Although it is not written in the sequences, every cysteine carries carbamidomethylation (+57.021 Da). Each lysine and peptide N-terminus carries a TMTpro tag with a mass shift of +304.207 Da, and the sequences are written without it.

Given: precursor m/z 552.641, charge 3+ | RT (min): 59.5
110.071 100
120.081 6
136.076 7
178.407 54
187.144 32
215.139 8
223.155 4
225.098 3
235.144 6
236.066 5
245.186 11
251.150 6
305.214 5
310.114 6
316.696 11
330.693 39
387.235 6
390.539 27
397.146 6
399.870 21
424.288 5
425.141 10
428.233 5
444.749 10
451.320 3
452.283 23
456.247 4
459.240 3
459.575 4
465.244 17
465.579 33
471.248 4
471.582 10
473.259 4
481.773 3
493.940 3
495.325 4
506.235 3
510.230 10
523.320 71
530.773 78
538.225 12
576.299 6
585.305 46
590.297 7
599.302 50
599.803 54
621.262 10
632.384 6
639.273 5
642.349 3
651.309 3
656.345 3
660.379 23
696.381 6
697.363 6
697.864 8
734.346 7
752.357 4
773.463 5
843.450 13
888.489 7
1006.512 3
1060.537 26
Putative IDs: {"FAHIDGDHLTLL": "99%"}
PTMs: only the fixed ones
Chemical formula: C70[13C]7H119N17[15N]2O21
Bond coverage: 9 of 11
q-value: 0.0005
From protein: ATP-dependent RNA helicase DHX15 (DHX15, O43143)
Location: 617-628
Observed mass: 1654.901 Da
Peptide ends: one end was not made by the enzyme
Order taken from the database: L9-T10
Annotated peaks: 245.186 y2 +LL; 452.283 b1 +F; 523.320 b2 +A; 660.379 b3 +H; 330.693 b3 2+; 773.463 b4 +I; 387.235 b4 2+; 888.489 b5 +D; 444.749 b5 2+; 473.259 b6 2+ +G; 1060.537 b7 +D; 530.773 b7 2+; 599.302 b8 2+ +H; 590.297 b8-H2O 2+; 697.363 b10-H2O 2+; 424.288 a1; 495.325 a2; 632.384 a3; 187.144 int LT-CO; 215.139 int LT; 223.155 int HI-CO; 251.150 int HI; 310.114 int GDH; 425.141 int DGDH; 110.071 immonium H; 120.081 immonium F; 305.214 cleaved tag; 599.803 b8 2+ iso1; 697.864 b10-H2O 2+ iso1

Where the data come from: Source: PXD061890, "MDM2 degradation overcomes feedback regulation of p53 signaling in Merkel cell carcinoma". Species: Homo sapiens. Enzymatic digestion was performed using trypsin. Acquired on Orbitrap Fusion Lumos with HCD.